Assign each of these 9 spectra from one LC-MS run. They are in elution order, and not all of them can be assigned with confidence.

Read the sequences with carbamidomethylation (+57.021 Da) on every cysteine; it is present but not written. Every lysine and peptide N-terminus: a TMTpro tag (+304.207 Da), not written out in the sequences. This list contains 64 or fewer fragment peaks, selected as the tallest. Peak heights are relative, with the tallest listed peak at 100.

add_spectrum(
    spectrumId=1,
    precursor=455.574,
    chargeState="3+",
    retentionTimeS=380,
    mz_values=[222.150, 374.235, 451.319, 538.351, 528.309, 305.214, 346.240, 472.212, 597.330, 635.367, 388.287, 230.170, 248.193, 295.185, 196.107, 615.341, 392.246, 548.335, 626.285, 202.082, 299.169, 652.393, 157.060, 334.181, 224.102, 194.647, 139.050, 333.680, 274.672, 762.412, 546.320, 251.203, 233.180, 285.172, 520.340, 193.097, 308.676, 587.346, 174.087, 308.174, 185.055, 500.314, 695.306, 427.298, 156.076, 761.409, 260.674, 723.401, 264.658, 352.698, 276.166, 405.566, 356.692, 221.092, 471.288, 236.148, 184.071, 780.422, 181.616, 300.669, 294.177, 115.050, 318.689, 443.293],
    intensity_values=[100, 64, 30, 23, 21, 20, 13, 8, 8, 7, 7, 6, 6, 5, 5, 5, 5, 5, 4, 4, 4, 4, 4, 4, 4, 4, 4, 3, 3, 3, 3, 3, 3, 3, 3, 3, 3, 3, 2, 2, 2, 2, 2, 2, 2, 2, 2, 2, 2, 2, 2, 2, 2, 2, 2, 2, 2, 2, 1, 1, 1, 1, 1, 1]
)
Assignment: S(ph)PGSNSK
Conf.: very strong, 99%
Alternatives: none
From protein: General transcription factor II-I (GTF2I, P78347)
Position in protein: 674-680
Species: Homo sapiens
Peak identities:
y2-18^2+ 260.674
whole tag 305.214
y1 451.319
b2-98 471.288
b1 472.212
y2-18 520.340
b3-98 528.309
y2 538.351
b4-98 615.341
b3 626.285
y3-17 635.367
y3 652.393
b4-18 695.306

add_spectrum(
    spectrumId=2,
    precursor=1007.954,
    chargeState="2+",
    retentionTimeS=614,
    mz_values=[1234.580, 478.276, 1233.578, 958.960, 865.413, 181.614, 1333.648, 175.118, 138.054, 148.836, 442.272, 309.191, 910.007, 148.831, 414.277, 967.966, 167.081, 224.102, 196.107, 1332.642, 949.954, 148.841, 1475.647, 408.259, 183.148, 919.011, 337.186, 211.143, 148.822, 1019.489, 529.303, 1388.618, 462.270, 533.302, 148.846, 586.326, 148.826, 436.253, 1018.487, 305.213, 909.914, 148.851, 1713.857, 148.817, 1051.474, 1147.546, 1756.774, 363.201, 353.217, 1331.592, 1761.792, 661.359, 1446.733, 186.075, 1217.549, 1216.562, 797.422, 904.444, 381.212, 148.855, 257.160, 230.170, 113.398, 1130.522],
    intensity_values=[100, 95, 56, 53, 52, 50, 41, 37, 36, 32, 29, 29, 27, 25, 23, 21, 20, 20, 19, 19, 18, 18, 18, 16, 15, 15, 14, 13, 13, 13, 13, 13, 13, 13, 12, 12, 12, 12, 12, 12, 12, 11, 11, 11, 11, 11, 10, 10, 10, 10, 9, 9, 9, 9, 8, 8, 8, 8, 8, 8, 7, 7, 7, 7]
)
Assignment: HSGPNS(ph)ADSANDGFVR
Conf.: very strong, 99%
Alternatives: none
From protein: Heterogeneous nuclear ribonucleoprotein F (HNRNPF, P52597)
Position in protein: 99-114
Species: Homo sapiens
Peak identities:
y1 175.118
y2-17 257.160
whole tag 305.213
a1 414.277
b1 442.272
y4 478.276
b2 529.303
b3 586.326
b5 797.422
y8 865.413
prec-98^2+ 958.960
y10 1051.474
y13-98 1331.592
y14-98 1388.618
y15-98 1475.647

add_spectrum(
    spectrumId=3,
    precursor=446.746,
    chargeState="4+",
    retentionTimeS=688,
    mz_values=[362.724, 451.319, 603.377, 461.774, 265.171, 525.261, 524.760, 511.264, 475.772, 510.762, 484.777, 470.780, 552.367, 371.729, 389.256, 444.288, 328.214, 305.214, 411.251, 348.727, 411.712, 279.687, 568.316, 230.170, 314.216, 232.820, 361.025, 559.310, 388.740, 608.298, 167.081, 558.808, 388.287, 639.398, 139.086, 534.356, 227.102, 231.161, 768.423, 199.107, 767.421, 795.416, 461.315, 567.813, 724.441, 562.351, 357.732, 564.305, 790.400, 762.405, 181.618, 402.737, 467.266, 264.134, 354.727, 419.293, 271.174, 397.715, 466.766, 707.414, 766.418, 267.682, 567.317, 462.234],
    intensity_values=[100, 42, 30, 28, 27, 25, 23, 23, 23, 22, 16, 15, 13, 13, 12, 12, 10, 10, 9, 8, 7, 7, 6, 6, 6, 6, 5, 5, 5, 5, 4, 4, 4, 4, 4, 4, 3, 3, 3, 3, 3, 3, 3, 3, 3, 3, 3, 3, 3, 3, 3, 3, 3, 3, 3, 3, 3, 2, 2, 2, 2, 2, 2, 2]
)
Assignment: RPPS(ph)PEPSTK
Conf.: very strong, 99%
Alternatives: none
From protein: Spectrin beta chain, non-erythrocytic 1 (SPTBN1, Q01082)
Position in protein: 2099-2108
Species: Homo sapiens
Peak identities:
int(PE-28) 199.107
int(PE) 227.102
b1^2+ 231.161
y2-18^2+ 267.682
b2-17^2+ 271.174
b2^2+ 279.687
whole tag 305.214
b3^2+ 328.214
b4-98^2+ 362.724
b5-98^2+ 411.251
b4^2+ 411.712
y1 451.319
b1 461.315
b6-98^2+ 475.772
b6^2+ 524.760
b6^2+ M+1 525.261
y2-18 534.356
y2 552.367
b8-98^2+ 567.813
y3 639.398
b4-98 724.441

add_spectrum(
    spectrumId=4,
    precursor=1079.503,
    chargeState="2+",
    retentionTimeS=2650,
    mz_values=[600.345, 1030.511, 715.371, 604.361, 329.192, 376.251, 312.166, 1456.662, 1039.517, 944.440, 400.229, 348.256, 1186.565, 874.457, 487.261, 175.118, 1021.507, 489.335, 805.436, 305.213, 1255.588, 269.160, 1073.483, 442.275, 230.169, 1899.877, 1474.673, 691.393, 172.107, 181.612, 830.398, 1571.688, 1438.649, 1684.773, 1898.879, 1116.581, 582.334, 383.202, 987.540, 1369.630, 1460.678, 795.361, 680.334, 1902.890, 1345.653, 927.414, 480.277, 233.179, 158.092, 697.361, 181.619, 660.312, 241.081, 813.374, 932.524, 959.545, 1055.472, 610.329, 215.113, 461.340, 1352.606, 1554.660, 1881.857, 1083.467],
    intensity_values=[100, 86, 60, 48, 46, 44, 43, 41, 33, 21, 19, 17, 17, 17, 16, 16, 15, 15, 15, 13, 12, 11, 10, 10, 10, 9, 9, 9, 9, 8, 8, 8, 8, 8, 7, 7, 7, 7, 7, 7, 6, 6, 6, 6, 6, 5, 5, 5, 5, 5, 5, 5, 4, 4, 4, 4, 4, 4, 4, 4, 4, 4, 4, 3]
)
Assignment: ALDSNS(ph)LENDDLSAPGR
Conf.: very strong, 99%
Alternatives: none
From protein: Leucine-rich repeat flightless-interacting protein 1 (LRRFIP1, Q32MZ4)
Position in protein: 763-779
Species: Homo sapiens
Peak identities:
y1-17 158.092
y1 175.118
y2-17 215.113
whole tag 305.213
y3-17 312.166
y3 329.192
a1 348.256
b1 376.251
y4-17 383.202
y4 400.229
a2 461.340
y5 487.261
b2 489.335
y6-18 582.334
y6 600.345
b3 604.361
b4 691.393
y7-18 697.361
y7 715.371
b5 805.436
y8-17 813.374
y8 830.398
b6-98 874.457
y9-17 927.414
y9 944.440
b7-98 987.540
prec-98^2+ 1030.511
y10-18 1055.472
y10 1073.483
b8-98 1116.581
y11 1186.565
y12-98 1255.588
b10-98 1345.653
y13-98 1369.630
y14-98 1456.662
b11-98 1460.678
y15-98 1571.688
y16-98 1684.773

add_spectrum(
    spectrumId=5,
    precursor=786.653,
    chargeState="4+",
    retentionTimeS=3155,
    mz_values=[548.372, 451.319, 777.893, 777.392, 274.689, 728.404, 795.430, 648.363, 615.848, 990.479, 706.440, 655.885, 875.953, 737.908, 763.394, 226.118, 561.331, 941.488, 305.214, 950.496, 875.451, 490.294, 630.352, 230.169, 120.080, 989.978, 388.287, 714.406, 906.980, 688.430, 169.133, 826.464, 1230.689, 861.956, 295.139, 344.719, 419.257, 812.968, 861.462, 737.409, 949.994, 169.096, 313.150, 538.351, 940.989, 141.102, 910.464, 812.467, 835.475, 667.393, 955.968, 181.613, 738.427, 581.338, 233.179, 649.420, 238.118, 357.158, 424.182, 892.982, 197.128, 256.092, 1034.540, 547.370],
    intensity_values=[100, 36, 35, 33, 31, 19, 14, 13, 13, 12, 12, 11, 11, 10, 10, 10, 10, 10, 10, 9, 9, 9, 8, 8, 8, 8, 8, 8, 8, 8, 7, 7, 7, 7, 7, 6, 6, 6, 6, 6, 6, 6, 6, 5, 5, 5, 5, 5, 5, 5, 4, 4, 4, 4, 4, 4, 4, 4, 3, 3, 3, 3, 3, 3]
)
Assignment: NAASFPLRS(ph)PQPVCSPAGSEGTPK
Conf.: very strong, 99%
Alternatives: none
From protein: Nipped-B-like protein (NIPBL, Q6KC79)
Position in protein: 266-289
Species: Homo sapiens
Peak identities:
Imm-F 120.080
int(PA-28) 141.102
int(PA) 169.096
int(PV-28) 169.133
int(PV) 197.128
int(PQ) 226.118
y2^2+ 274.689
whole tag 305.214
int(SPAG) 313.150
y4-18^2+ 344.719
int(PVC) 357.158
b1 419.257
y1 451.319
b2 490.294
y2 548.372
b3 561.331
b8^2+ 581.338
b9-98^2+ 615.848
b4-18 630.352
b4 648.363
y3 649.420
y4-18 688.430
y4 706.440
b11-98^2+ 728.404
b11^2+ 777.392
b11^2+ M+1 777.893
b5 795.430
b13-98^2+ 826.464
b13^2+ 875.451
b13^2+ M+1 875.953
b15-98^2+ 949.994
b15-98^2+ M+1 950.496
b15-18^2+ 989.978
b15-17^2+ 990.479
b9-98 1230.689

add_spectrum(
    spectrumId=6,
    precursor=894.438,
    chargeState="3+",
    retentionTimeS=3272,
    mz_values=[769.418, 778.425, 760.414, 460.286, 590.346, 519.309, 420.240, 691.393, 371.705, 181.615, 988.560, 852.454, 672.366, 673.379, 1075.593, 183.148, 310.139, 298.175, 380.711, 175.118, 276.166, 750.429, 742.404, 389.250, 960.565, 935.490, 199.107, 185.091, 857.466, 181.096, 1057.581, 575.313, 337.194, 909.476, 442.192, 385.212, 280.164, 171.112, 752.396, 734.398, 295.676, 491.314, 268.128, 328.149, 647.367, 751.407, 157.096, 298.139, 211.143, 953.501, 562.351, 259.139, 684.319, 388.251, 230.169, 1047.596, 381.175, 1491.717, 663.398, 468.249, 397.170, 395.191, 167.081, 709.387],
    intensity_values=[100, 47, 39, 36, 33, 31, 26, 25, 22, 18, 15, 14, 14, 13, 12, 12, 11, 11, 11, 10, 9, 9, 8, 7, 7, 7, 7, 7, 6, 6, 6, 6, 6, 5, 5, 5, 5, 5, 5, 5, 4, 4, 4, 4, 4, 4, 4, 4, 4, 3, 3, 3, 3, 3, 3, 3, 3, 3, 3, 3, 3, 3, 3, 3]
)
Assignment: DVATSPISPTENNTT(ph)PPDALTR
Conf.: strong, 95%
Alternatives: none
From protein: Serine/threonine-protein kinase PAK 1 (PAK1, Q13153)
Position in protein: 216-237
Species: Homo sapiens
Peak identities:
int(SP-28) 157.096
int(SP-18) 167.081
int(VA) 171.112
y1 175.118
int(PT-18) 181.096
int(PI-28) 183.148
int(SP) 185.091
int(PT) 199.107
int(PI) 211.143
y2-17 259.139
y2 276.166
int(SPI-18) 280.164
int(SPI) 298.175
int(PPD) 310.139
int(PTE) 328.149
int(PPDA) 381.175
y7^2+ 385.212
y3 389.250
b1 420.240
int(PTEN) 442.192
y4 460.286
a2 491.314
b2 519.309
a3 562.351
y5 575.313
b3 590.346
a4 663.398
y6 672.366
b4-18 673.379
b4 691.393
a5 750.429
y7-18 751.407
y7-17 752.396
b5-18 760.414
y7 769.418
b5 778.425
y8-98 852.454
b6-18 857.466
y9-98 953.501
a7 960.565
b7 988.560
a8 1047.596
b8-18 1057.581
b8 1075.593

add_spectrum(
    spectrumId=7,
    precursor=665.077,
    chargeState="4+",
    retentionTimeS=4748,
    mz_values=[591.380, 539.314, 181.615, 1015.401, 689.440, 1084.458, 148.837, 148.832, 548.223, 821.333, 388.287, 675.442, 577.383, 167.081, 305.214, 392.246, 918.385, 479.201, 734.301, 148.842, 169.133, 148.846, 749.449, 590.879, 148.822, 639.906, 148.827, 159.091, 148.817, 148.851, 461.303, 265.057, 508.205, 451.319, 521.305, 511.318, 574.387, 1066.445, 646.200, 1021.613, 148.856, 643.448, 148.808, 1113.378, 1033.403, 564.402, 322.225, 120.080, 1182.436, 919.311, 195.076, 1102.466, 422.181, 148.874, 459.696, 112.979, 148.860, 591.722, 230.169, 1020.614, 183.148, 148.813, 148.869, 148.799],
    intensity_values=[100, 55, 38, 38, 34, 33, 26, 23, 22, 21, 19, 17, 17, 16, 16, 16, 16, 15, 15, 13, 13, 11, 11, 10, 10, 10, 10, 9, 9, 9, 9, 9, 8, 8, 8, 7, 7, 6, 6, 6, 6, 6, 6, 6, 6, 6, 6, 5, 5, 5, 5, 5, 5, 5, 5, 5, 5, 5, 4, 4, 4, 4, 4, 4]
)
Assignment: SFPIKPVPS(ph)PSWS(ph)GSCR
Conf.: very strong, 99%
Alternatives: none
From protein: Sentrin-specific protease 1 (SENP1, Q9P0U3)
Position in protein: 149-165
Species: Homo sapiens
Peak identities:
Imm-F 120.080
Imm-W 159.091
int(PS(ph)) 265.057
whole tag 305.214
b1 392.246
y3 422.181
y8-98^2+ 459.696
y4 479.201
a2 511.318
b2-18 521.305
b2 539.314
y5-98 548.223
b5^2+ 591.380
y10-98^2+ 591.722
b6^2+ 639.906
int(PIK) 643.448
y5 646.200
b7^2+ 689.440
y6-98 734.301
b4 749.449
y7-98 821.333
y8-98 918.385
y7 919.311
y10-98 1182.436

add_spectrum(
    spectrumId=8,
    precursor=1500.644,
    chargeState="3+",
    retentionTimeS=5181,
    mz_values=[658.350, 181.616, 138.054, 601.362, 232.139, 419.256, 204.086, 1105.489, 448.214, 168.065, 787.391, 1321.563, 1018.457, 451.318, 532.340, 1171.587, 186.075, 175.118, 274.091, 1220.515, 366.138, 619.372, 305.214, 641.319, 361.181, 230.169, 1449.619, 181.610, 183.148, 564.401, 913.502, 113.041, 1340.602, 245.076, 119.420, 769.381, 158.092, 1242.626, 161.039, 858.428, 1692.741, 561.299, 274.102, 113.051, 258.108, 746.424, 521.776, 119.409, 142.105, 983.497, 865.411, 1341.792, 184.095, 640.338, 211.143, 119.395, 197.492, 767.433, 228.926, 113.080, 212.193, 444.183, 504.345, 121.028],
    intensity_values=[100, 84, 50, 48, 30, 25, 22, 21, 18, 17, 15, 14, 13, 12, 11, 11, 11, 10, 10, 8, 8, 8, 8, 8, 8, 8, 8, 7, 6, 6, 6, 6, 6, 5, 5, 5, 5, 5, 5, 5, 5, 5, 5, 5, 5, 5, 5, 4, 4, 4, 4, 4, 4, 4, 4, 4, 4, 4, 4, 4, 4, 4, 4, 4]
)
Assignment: NLS(ph)PSQEEAGLEDGVSGEIS(ph)DTELEQTDSCAEPLSEGR
Conf.: very weak, 30%
Alternatives: NLS(ph)PSQEEAGLEDGVS(ph)GEISDTELEQTDSCAEPLSEGR (very weak, 30%); NLS(ph)PSQEEAGLEDGVSGEISDT(ph)ELEQTDSCAEPLSEGR (very weak, 15%); NLSPS(ph)QEEAGLEDGVSGEIS(ph)DTELEQTDSCAEPLSEGR (very weak, 10%)
From protein: Poly(A)-specific ribonuclease PARN (PARN, O95453)
Position in protein: 568-605
Species: Homo sapiens
Peak identities for the first candidate:
y1-17 158.092
y1 175.118
int(PL-28) 183.148
int(PL) 211.143
y2 232.139
int(ED) 245.076
int(QE) 258.108
int(SGE) 274.102
whole tag 305.214
y3 361.181
b1 419.256
y4 448.214
a2 504.345
b2 532.340
y5 561.299
b3-98 601.362
y6-18 640.338
y6-17 641.319
y6 658.350
y7-18 769.381
y7 787.391
y8 858.428
b5-18 865.411
b6-98 913.502
y9 1018.457
y10 1105.489
b8-98 1171.587
y11 1220.515
b9-98 1242.626
y12 1321.563
b9 1340.602
y13 1449.619

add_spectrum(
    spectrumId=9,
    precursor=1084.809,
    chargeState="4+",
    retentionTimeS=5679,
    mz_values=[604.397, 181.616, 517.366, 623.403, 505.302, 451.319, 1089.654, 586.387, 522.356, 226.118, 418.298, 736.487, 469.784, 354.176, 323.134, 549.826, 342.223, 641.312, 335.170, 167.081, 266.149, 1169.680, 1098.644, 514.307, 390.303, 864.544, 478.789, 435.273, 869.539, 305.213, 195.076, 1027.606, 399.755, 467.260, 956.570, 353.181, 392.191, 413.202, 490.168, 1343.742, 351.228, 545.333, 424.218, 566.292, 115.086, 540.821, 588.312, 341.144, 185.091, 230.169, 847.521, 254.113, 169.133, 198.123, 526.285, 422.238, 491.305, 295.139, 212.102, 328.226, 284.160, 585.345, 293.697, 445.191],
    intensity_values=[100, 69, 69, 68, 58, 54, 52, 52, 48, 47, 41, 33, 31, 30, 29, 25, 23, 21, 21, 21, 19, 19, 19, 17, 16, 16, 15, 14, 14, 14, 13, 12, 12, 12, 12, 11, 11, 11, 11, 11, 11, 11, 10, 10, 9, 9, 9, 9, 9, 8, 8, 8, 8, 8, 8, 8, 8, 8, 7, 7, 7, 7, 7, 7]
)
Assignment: LVSPPASAAASSPSSS(ph)PSPQPVSELDLSSEPQQLTAK
Conf.: very weak, 25%
Alternatives: LVSPPASAAASSPSSSPS(ph)PQPVSELDLSSEPQQLTAK (very weak, 25%); LVSPPASAAASSPSSSPSPQPVSELDLS(ph)SEPQQLTAK (very weak, 10%); LVSPPASAAASSPSSSPSPQPVSELDLSS(ph)EPQQLTAK (very weak, 10%)
Peak identities for the first candidate:
int(SP-18) 167.081
int(SP) 185.091
int(PQ-28) 198.123
int(PQ) 226.118
int(PPA) 266.149
int(VSP) 284.160
whole tag 305.213
int(SPPA) 353.181
int(PQQ) 354.176
a1 390.303
int(PVSE) 413.202
b1 418.298
int(PQPV) 422.238
int(PPASA) 424.218
int(SELD) 445.191
y1 451.319
int(PQQL) 467.260
b2 517.366
y2 522.356
int(PVSEL) 526.285
y7^2+ 545.333
b3-18 586.387
b3 604.397
y3 623.403
int(PVSELD) 641.312
y4 736.487
y5-17 847.521
y5 864.544
b6 869.539
b7 956.570
b8 1027.606
y7 1089.654
b9 1098.644
b10 1169.680
b12 1343.742

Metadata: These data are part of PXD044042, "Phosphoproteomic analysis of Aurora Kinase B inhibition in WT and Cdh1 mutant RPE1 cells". The origin of the sample is Homo sapiens. The digestion used trypsin. Instrument = Orbitrap Eclipse; fragmentation = HCD.